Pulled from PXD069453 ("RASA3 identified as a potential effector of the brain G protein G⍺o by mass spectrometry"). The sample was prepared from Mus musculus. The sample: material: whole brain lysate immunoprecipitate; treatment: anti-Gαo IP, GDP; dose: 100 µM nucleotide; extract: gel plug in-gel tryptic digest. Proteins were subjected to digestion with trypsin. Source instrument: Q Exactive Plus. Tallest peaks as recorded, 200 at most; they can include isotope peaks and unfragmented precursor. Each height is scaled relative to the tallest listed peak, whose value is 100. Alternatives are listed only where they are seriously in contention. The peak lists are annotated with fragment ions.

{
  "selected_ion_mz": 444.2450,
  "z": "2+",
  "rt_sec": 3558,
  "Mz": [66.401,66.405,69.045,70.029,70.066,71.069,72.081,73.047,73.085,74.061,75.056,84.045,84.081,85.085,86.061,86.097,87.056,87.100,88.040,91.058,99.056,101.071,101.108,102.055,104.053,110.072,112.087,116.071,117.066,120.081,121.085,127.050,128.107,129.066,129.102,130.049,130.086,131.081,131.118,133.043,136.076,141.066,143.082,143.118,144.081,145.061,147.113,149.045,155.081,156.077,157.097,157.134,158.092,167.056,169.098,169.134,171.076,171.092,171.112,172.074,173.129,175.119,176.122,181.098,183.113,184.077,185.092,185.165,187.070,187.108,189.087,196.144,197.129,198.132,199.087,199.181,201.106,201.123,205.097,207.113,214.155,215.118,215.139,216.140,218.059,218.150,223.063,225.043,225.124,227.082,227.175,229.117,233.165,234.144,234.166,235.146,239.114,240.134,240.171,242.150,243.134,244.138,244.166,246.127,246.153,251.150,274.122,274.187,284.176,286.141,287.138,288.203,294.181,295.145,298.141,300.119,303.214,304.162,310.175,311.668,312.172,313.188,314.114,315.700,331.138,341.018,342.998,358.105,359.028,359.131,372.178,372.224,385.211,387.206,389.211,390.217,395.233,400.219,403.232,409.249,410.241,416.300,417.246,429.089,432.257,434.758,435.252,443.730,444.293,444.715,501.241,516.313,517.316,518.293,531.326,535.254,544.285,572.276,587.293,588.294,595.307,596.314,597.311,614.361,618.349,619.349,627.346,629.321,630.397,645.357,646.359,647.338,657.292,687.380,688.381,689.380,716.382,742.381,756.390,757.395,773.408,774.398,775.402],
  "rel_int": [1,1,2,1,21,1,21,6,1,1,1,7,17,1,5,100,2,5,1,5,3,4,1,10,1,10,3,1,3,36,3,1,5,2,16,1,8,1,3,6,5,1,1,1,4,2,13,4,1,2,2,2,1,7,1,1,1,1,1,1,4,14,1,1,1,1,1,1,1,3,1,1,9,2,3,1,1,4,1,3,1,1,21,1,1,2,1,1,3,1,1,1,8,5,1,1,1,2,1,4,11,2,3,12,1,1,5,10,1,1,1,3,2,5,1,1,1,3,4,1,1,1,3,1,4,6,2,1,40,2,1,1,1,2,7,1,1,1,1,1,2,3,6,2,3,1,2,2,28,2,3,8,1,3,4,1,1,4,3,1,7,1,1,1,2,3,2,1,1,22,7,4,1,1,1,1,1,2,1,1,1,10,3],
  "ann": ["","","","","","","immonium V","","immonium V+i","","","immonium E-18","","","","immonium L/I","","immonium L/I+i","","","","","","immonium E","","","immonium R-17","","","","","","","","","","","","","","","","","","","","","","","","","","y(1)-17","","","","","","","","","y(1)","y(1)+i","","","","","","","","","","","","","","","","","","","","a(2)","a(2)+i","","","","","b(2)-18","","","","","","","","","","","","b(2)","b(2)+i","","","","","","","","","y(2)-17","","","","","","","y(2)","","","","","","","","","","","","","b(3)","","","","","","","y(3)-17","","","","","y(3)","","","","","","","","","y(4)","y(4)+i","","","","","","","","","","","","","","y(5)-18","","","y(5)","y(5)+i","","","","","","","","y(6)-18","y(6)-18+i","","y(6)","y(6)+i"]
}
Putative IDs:
#1 LEEVLER [very high]
Modifications: none
Chemical formula: C38H66N10O14
Mass error: -0.6 ppm
Intensity explained: 34%
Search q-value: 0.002
Observed mass: 886.475 Da
Order not shown by the fragments: none